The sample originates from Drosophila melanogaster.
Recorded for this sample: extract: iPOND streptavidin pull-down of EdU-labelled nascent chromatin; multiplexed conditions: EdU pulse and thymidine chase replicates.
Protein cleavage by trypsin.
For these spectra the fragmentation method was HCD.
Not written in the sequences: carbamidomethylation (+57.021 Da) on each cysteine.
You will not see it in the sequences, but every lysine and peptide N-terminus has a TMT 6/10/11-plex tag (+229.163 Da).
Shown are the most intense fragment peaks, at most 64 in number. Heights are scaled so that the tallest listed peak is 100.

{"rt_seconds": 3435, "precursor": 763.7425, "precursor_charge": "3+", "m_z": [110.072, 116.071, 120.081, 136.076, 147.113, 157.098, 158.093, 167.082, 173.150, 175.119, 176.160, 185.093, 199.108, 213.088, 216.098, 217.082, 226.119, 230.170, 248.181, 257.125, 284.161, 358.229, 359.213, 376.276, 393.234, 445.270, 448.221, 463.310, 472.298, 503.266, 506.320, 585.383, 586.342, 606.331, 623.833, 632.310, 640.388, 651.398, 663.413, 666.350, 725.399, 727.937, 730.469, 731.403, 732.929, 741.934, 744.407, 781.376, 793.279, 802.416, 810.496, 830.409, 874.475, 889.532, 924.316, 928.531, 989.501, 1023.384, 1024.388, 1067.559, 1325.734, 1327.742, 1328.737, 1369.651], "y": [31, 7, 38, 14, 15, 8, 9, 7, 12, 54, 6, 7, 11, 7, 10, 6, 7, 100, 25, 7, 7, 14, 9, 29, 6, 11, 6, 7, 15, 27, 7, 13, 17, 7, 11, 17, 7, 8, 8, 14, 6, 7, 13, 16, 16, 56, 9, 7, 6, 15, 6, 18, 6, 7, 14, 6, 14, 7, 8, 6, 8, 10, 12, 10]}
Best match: QLDTDQQNLDLKEDR
Probability correct: 90%
Mods: only the fixed ones | Calculated monoisotopic mass: 2288.2014 Da | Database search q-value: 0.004 | Protein match: Inhibitor of growth protein (Dmel\CG7379, Q9VEF5) | Protein positions: 110-124 | Observed mass: 2288.206 Da
Peak assignments:
- 158.093: y1-NH3
- 175.119: y1
- 230.170: whole tag
- 358.229: b1
- 445.270: y5 2+
- 586.342: b3
- 744.407: y10 2+
- 802.416: b5
- 889.532: y5